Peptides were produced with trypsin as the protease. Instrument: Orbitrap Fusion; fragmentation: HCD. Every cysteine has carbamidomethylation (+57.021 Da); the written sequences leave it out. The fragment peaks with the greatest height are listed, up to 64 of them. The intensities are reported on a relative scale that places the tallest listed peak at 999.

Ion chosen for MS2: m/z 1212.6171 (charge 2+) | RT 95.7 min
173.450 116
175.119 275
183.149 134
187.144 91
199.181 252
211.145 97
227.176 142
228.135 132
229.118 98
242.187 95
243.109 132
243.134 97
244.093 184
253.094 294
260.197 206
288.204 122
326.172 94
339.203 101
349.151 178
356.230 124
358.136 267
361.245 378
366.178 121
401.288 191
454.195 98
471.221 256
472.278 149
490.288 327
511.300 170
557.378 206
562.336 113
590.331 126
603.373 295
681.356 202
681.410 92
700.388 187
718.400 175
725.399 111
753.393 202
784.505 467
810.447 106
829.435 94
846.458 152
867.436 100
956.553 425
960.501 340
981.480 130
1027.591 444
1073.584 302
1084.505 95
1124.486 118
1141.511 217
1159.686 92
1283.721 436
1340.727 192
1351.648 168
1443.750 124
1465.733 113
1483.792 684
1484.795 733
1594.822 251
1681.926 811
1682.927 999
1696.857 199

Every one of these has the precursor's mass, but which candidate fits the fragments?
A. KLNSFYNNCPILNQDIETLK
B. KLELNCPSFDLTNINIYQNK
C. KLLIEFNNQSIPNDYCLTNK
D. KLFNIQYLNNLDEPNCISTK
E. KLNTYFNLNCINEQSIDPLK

KLNSFYNNCPILNQDIETLK, option A. Series b and y, matched ions: 18 for A, 1 for B, 2 for C, 1 for D and 4 for E.

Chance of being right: 99%
Peak labels:
| m/z | ion |
|---|---|
| 242.19 | b(2) |
| 260.20 | y(2) |
| 339.20 | b(3)-17 |
| 349.15 | int NSF |
| 356.23 | b(3) |
| 358.14 | int NQD |
| 361.25 | y(3) |
| 471.22 | int LNQD |
| 472.28 | y(4)-18 |
| 490.29 | y(4) |
| 562.34 | a(5) |
| 590.33 | b(5) |
| 603.37 | y(5) |
| 681.36 | int PILNQD |
| 700.39 | y(6)-18 |
| 718.40 | y(6) |
| 725.40 | a(6) |
| 753.39 | b(6) |
| 829.44 | y(7)-17 |
| 846.46 | y(7) |
| 867.44 | b(7) |
| 960.50 | y(8) |
| 981.48 | b(8) |
| 1073.58 | y(9) |
| 1124.49 | b(9)-17 |
| 1141.51 | b(9) |
| 1283.72 | y(11) |
| 1351.65 | b(11) |
| 1443.75 | y(12) |